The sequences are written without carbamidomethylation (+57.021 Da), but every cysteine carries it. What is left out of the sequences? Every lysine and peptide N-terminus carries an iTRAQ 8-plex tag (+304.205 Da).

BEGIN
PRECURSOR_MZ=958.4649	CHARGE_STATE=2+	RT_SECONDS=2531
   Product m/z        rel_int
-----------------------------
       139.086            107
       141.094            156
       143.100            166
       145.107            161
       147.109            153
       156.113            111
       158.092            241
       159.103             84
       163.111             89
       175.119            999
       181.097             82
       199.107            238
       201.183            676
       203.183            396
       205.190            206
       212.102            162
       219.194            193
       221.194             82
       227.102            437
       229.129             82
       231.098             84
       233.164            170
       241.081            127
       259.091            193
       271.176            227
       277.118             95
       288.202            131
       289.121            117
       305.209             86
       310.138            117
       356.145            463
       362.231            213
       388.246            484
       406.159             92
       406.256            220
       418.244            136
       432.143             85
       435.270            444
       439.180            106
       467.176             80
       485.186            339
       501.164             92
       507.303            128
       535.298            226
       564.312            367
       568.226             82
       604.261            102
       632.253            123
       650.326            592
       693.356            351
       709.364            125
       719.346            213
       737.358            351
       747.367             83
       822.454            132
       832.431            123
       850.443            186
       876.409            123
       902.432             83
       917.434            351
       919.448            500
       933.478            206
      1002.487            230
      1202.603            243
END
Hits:
1. TEDSLM[Oxidation]PEEEFLR (confidence 99%)
Modifications: oxidation on M6
Elemental formula: C75[13C]7H130N19[15N]O30S
Calculated mass: 1914.9188 Da
Mass error: -1.8 ppm
Source protein: Splicing factor 3A subunit 1 (Sf3a1, D3ZQM0)
Location: 685-697
Order not fixed by the main ion series: P7-E8
Peak assignments: {"y1": 175.119, "b3": 650.326, "y7": 919.448, "internal-PEE": 356.145, "y3": 435.270, "y4": 564.312, "y5": 693.356, "b4": 737.358, "internal-PEEE": 485.186, "y10-CH4SO": 1202.603, "y1-NH3": 158.092, "y8-CH4SO": 1002.487, "y2-NH3": 271.176, "b2": 535.298, "b1": 406.256, "b4-H2O": 719.346, "b6-CH4SO": 933.478, "b5": 850.443, "y3-NH3": 418.244, "a5": 822.454, "y2": 288.202, "a2": 507.303, "a4": 709.364, "b5-H2O": 832.431, "internal-PEEEF": 632.253, "internal-EEF": 406.159, "cleaved tag": 305.209}

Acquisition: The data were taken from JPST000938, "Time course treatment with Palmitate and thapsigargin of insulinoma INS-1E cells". Species of origin: Rattus rattus. Experimental condition: material: INS-1E insulinoma cells; strain: INS-1E. Protease: trypsin. The fragmentation method was HCD, and the measurements were made on LTQ Orbitrap Velos.